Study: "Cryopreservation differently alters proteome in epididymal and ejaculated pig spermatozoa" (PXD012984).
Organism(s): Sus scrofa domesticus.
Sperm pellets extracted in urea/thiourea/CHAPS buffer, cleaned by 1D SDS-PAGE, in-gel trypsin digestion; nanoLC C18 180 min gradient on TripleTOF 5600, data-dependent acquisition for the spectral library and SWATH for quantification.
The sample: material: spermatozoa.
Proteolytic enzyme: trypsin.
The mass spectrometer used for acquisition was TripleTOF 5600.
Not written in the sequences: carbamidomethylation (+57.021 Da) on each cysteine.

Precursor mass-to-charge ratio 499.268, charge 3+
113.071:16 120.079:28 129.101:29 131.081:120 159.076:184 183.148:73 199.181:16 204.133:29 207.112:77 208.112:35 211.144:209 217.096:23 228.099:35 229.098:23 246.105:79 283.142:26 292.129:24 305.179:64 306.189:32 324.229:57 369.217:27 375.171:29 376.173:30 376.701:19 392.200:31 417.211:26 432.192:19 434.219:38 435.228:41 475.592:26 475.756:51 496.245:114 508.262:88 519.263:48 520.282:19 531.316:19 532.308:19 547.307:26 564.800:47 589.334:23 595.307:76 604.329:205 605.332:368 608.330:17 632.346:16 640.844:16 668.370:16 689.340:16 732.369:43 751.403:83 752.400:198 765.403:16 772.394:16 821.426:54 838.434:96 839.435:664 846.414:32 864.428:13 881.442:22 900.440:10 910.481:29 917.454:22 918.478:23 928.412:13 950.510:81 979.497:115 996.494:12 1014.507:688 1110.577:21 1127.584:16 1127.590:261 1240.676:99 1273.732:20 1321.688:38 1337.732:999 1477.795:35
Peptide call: ASPLLPANHVTM[Oxidation]TK - 99%
Modified residues: oxidation on M12; Calculated mass: 1494.7864 Da; Intensity explained: 51%; Bond coverage: 10 of 13; Source protein: Isoleucine--tRNA ligase, mitochondrial (IARS2, A0A0B8RZH4); Location: 301-314; Neutral mass: 1494.782 Da; Residues whose order the peaks leave open: T11-K14
Peak assignments:
m/z 129.10: y_1-H2O
m/z 131.08: a_2
m/z 159.08: b_2
m/z 183.15: internal PL-CO
m/z 211.14: internal PL
m/z 283.14: internal PAN
m/z 324.23: internal PLL
m/z 369.22: b_4
m/z 475.59: y_13³⁺
m/z 496.25: y_4
m/z 531.32: y_5-CH4SO
m/z 595.31: y_5
m/z 668.37: y_6-CH4SO
m/z 732.37: y_6
m/z 846.41: y_7
m/z 900.44: y_8-NH3
m/z 917.45: y_8
m/z 950.51: y_9-CH4SO
m/z 996.49: y_9-H2O
m/z 1014.51: y_9
m/z 1110.58: y_10-NH3
m/z 1127.59: y_10
m/z 1240.68: y_11
m/z 1273.73: y_12-CH4SO
m/z 1337.73: y_12